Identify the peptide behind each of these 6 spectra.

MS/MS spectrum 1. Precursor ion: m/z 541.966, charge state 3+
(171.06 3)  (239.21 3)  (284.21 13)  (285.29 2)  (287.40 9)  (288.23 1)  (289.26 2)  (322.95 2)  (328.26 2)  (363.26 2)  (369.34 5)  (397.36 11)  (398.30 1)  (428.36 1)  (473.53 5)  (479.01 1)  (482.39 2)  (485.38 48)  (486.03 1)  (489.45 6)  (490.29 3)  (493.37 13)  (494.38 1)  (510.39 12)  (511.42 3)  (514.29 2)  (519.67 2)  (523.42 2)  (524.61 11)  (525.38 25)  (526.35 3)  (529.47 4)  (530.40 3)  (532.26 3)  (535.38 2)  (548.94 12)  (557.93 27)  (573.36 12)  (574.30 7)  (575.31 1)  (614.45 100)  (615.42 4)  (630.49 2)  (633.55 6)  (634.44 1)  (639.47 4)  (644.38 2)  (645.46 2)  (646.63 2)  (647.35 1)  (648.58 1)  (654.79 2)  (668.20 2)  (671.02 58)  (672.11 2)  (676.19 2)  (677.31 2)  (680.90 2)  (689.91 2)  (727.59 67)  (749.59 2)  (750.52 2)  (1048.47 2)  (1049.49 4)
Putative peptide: GILILEPFHSLDNR
Estimated confidence: high
Fragment ions: 614.45 is y10^2, 727.59 is y12^2, 671.02 is y11^2, 485.38 is y12^3, 557.93 is y9^2, 284.21 is b3, 493.37 is y8^2, 510.39 is b5, 548.94 is y9-18^2, 397.36 is b4, 639.47 is b6, 511.42 is b5 M+1, 171.06 is b2, 289.26 is y2, 398.30 is b4 M+1

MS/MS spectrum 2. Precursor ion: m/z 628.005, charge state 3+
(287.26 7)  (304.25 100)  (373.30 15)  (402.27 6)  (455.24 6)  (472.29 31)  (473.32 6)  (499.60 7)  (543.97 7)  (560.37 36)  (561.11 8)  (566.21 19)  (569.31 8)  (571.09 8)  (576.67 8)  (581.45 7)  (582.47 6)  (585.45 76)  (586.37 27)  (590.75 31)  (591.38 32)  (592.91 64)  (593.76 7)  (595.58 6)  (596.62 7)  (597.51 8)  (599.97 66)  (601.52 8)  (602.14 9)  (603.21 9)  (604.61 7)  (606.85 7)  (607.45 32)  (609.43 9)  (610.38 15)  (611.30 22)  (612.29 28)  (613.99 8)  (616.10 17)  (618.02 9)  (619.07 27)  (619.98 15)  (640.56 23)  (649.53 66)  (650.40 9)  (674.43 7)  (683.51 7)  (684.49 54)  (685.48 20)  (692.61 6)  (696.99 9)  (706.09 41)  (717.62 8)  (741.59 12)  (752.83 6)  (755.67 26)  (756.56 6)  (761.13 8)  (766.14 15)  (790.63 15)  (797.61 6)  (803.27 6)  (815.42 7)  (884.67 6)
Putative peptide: ADPSRDEVQSLVIVPTR
Estimated confidence: high
Fragment ions: 585.45 is y5, 599.97 is b11^2, 649.53 is b12^2, 684.49 is y6, 706.09 is b13^2, 472.29 is y4, 586.37 is y5 M+1, 755.67 is b14^2, 640.56 is b12-18^2, 685.48 is y6 M+1, 566.21 is y15^3, 373.30 is y3, 696.99 is b13-18^2, 473.32 is y4 M+1, 884.67 is y8, 797.61 is y7

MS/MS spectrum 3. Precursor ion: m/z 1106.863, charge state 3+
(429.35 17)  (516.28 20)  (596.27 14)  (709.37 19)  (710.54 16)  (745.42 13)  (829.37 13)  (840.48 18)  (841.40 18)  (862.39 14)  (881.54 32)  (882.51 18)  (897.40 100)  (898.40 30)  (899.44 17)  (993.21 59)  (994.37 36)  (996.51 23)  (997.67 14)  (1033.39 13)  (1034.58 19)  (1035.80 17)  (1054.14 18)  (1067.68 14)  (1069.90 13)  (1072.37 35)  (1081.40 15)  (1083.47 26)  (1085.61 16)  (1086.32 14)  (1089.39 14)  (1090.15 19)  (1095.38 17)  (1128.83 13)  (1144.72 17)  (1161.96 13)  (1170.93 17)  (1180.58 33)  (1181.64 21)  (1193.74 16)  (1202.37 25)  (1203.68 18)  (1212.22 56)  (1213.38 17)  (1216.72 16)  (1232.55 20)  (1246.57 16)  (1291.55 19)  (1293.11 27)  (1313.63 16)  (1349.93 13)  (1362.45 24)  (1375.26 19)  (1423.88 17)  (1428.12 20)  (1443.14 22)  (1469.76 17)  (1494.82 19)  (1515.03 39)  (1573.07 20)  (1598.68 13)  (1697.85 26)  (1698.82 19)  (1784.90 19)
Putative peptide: YQDGGTIEDLRPVLVDYATESVGMLC[+57.0215]FNR
Estimated confidence: very high
Fragment ions: 897.40 is y7, 881.54 is y15^2, 898.40 is y7 M+1, 1293.11 is y22^2, 1083.47 is y9, 1362.45 is b25^2, 996.51 is y8, 1573.07 is b28^2, 1428.12 is y25^2, 709.37 is y5, 840.48 is y6, 1054.14 is b19^2, 1170.93 is y20^2, 1313.63 is y11, 596.27 is y4, 862.39 is y22^3, 997.67 is y8 M+1, 829.37 is b15^2

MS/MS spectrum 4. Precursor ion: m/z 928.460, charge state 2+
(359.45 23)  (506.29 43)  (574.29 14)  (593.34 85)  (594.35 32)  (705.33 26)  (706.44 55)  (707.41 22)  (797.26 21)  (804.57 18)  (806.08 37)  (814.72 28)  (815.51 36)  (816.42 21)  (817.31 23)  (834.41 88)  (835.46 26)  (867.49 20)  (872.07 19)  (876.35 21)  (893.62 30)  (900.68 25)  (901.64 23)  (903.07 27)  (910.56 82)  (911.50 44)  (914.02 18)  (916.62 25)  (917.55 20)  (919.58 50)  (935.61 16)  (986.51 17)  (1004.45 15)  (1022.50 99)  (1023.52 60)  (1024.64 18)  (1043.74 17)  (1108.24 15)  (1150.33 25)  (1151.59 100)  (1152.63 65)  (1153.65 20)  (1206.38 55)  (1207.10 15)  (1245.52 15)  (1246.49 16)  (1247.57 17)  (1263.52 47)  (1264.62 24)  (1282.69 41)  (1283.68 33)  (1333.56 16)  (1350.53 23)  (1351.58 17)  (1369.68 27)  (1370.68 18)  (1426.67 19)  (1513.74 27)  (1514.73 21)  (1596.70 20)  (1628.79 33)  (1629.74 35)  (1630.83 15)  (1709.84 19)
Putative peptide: NIDSGSMESTQISFVLK
Estimated confidence: very high
Fragment ions: 1151.59 is y10, 1022.50 is y9, 834.41 is y7 or b8, 593.34 is y5, 1152.63 is y10 M+1, 1023.52 is y9 M+1, 706.44 is y6, 919.58 is prec-18^2, 1263.52 is b12, 506.29 is y4, 1282.69 is y11, 1629.74 is y15 M+1, 1283.68 is y11 M+1, 1628.79 is y15, 594.35 is y5 M+1, 1369.68 is y12, 1513.74 is y14, 705.33 is b7, 1150.33 is b11, 817.31 is b8-17, 1350.53 is b13, 707.41 is y6 M+1, 1514.73 is y14 M+1, 1596.70 is b15, 1709.84 is b16, 1426.67 is y13, 1370.68 is y12 M+1, 1351.58 is b13 M+1, 1246.49 is b12-17, 1333.56 is b13-17, 935.61 is y8, 1245.52 is b12-18, 1004.45 is b10-18, 574.29 is b6

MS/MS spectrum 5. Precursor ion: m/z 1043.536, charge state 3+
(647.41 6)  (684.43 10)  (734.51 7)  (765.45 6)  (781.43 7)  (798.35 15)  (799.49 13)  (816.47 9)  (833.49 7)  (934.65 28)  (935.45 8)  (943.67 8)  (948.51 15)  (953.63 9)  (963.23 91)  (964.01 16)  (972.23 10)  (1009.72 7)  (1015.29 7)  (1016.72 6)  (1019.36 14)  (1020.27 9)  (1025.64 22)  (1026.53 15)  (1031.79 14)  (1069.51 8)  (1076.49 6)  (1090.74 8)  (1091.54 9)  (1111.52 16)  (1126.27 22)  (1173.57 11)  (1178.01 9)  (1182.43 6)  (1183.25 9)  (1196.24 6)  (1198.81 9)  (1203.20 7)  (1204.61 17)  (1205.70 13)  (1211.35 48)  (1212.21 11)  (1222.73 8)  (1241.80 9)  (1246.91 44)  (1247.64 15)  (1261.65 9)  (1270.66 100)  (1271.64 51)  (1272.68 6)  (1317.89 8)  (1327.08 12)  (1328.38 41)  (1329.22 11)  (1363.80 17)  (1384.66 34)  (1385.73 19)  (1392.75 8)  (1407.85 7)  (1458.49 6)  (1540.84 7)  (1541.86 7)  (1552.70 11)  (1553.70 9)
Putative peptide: DVTSAYAGINVIGPHAPQLLYDVSGINTSR
Estimated confidence: very high
Fragment ions: 963.23 is y18^2, 1211.35 is y23^2, 1246.91 is y24^2, 1328.38 is y25^2, 934.65 is y17^2, 1126.27 is y21^2, 1204.61 is b12, 1363.80 is y26^2, 1111.52 is y10, 948.51 is y9, 1019.36 is y19^2, 1205.70 is b12 M+1, 1327.08 is b26^2, 972.23 is y28^3, 1261.65 is b13, 816.47 is y8-17, 1241.80 is b24^2, 1091.54 is b11, 1069.51 is y20^2, 1317.89 is b26-18^2, 833.49 is y8, 734.51 is y7, 1009.72 is b20^2, 647.41 is y6, 765.45 is b8

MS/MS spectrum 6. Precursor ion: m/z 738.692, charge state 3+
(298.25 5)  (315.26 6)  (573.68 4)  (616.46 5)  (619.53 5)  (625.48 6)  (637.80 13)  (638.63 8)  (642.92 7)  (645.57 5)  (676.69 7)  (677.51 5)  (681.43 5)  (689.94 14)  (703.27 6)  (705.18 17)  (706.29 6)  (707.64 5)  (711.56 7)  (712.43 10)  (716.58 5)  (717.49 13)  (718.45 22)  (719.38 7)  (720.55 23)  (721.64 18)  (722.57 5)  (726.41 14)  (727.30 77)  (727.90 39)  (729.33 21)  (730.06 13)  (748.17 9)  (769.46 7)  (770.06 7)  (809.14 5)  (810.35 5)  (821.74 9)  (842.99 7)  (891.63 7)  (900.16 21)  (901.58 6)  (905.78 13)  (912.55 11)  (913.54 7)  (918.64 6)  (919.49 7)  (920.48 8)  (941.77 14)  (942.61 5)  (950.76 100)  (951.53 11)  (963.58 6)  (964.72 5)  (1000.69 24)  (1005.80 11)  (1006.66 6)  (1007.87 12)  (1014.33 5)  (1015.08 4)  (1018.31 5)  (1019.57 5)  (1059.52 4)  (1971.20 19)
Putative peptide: WQTNFEGLEQYTAKPM[+15.9949]VR
Estimated confidence: very high
Fragment ions: 950.76 is y16^2, 900.16 is y15^2, 705.18 is y12^2, 689.94 is b11-18^2, 941.77 is y16-18^2 or y16-17^2, 717.49 is y6, 1005.80 is y17-18^2 or y17-17^2, 842.99 is y14^2, 769.46 is y13^2, 963.58 is y8-18, 315.26 is b2, 298.25 is b2-17

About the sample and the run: Organism: Magallana gigas. Enzymatic digestion was performed using trypsin. MS2 resolution: low (0.5 m/z tolerance).